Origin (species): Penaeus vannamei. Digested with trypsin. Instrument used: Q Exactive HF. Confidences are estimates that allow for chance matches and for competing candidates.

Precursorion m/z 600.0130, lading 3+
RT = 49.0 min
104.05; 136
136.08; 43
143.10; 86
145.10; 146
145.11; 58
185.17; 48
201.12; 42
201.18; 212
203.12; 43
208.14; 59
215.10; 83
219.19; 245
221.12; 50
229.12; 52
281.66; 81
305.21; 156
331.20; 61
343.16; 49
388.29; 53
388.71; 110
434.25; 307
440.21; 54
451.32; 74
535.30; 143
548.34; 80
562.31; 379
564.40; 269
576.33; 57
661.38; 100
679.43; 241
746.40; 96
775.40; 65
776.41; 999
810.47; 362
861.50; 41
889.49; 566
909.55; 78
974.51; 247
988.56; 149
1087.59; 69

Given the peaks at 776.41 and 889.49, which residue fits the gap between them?
The residue mass of leucine or isoleucine (L/I) is 113.08, which matches the gap of 113.08.

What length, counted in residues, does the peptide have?
Its length is 10 residues.

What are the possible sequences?
(itraq8)-EQVDLVMDK(itraq8)L (prob. 99%)

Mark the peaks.
104.05  imm M
201.12  internal DL-CO
215.10  internal VD
229.12  internal DL
305.21  tag ion
343.16  internal QVD
434.25  b1
548.34  internal DK(itraq8)
562.31  b2
564.40  y2
661.38  b3
679.43  y3
776.41  b4
810.47  y4
861.50  a5
889.49  b5
988.56  b6